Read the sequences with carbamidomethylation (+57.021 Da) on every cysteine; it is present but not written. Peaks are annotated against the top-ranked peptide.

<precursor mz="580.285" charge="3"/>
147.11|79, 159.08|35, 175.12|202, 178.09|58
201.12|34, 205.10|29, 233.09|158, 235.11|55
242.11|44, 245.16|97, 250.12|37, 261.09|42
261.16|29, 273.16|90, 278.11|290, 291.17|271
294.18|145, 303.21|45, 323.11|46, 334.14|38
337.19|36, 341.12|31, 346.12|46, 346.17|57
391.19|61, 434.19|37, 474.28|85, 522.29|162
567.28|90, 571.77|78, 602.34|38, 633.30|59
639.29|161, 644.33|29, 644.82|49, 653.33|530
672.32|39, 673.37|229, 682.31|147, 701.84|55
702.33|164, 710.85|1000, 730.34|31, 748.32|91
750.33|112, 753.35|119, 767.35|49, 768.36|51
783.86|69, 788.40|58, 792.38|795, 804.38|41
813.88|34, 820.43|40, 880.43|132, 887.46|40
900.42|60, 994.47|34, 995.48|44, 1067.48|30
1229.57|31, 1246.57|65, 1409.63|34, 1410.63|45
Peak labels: 175.12 y(1), 291.17 a(2), 303.21 y(2), 337.19 y(6)++, 434.19 b(3), 474.28 y(4), 522.29 y(9)++, 602.34 y(5), 633.30 b(10)++, 644.33 y(11)-H2O++, 644.82 y(11)-NH3++, 653.33 y(11)++, 673.37 y(6), 701.84 y(12)-H2O++, 702.33 y(12)-NH3++, 710.85 y(12)++, 783.86 y(13)-NH3++, 788.40 y(7), 792.38 y(13)++, 887.46 y(8)
Candidates:
  (ac)-LYDFDRVDAQGNKR (85%)
Modifications: acetylation on the N-terminus
Backbone bonds with an ion: 11 of 13
Protein's organism: Flavobacterium johnsoniae
Precursor neutral mass: 1737.833 Da
Residues the ladder does not order: F4-D5, G11-N12

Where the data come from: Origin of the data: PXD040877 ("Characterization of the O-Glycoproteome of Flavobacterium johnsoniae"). The sample originates from Flavobacterium johnsoniae UW101. Proteolysis: trypsin. Instrument used: Orbitrap Fusion Lumos.